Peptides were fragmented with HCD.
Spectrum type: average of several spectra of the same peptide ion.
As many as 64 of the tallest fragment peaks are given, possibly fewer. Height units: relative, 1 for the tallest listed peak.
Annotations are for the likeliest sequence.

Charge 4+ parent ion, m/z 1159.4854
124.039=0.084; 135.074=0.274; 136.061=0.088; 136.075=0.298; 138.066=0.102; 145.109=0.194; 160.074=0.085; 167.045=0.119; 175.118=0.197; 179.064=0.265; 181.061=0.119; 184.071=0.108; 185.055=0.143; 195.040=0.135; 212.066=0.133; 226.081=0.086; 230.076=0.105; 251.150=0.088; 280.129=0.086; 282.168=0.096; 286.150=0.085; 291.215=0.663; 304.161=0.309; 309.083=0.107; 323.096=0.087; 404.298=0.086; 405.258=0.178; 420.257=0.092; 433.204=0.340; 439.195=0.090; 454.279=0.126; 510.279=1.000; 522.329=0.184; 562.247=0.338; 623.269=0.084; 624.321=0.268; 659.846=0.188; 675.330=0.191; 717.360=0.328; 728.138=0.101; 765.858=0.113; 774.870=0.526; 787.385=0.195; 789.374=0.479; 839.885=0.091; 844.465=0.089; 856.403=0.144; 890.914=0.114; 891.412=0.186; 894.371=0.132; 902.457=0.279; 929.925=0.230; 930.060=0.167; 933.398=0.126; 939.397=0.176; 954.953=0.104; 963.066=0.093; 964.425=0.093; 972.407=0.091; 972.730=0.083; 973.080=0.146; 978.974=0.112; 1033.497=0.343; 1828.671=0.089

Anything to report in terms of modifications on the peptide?
Yes. What should be reported: an iTRAQ 4-plex tag on the N-terminus, carbamidomethylation on C6, an iTRAQ 4-plex tag on K8, phosphorylation on S12, carbamidomethylation on C19 and carbamidomethylation on C22.

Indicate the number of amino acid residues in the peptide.
The peptide is 34 residues long.

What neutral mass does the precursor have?
The m/z less the proton mass (1.00728), all multiplied by 4, is 4633.912 Da.

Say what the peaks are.
y1 at 175.118, y2 at 304.161, y3 at 433.204, y4 at 562.247, y5 at 675.330, y6 at 789.374, y7 at 902.457, y8 at 1033.497, y15++ at 929.925, b1 at 282.168, b3 at 510.279, b4 at 624.321, b5 at 787.385, b8++ at 659.846, b9++ at 717.360, b10++ at 774.870, b11++ at 856.403, y2-H2O at 286.150, b12-H3PO4++ at 890.914, int. DN at 230.076, immonium Y at 136.075, tag ion at 145.109, b12-H3PO4++ M+1 at 891.412

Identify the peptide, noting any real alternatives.
[iTRAQ4plex]-HLDNYC[Carbamidomethyl]VK[iTRAQ4plex]DDYS[Phospho]HEDNDQC[Carbamidomethyl]HVC[Carbamidomethyl]NTVDMLNLEEER
Match probability: 0.90